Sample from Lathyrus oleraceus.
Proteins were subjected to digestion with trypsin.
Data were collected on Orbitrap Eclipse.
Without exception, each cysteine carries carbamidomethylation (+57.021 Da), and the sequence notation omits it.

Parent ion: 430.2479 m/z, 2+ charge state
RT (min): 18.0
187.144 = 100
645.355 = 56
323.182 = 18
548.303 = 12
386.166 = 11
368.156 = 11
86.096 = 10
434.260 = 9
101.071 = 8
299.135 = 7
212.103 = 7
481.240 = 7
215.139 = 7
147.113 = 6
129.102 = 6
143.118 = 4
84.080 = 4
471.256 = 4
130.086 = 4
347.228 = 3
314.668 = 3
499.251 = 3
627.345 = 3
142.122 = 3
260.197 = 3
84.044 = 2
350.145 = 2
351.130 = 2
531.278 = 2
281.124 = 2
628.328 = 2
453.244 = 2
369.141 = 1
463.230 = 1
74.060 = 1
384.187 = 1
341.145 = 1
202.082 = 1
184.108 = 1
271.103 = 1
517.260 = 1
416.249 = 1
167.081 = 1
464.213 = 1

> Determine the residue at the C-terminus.
K, lysine.

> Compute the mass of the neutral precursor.
From (m/z − 1.00728) × 2 we get 858.481 Da.

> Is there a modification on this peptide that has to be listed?
No reportable modification.

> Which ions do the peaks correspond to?
147.113 is y1; 260.197 is y2; 347.228 is y3; 434.260 is y4; 548.303 is y5; 645.355 is y6; 323.182 is y6++; 215.139 is b2; 129.102 is y1-H2O; 130.086 is y1-NH3; 416.249 is y4-H2O; 531.278 is y5-NH3; 627.345 is y6-H2O; 628.328 is y6-NH3; 314.668 is y6-NH3++; 74.060 is a1; 187.144 is a2; 184.108 is int. PN-CO; 202.082 is int. NS; 212.103 is int. PN; 281.124 is int. PNS-H2O; 299.135 is int. PNS; 386.166 is int. PNSS; 499.251 is int. PNSSI; 84.080 is immonium K-NH3; 86.096 is immonium L/I

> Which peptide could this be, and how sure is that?
TLPNSSIK - 0.99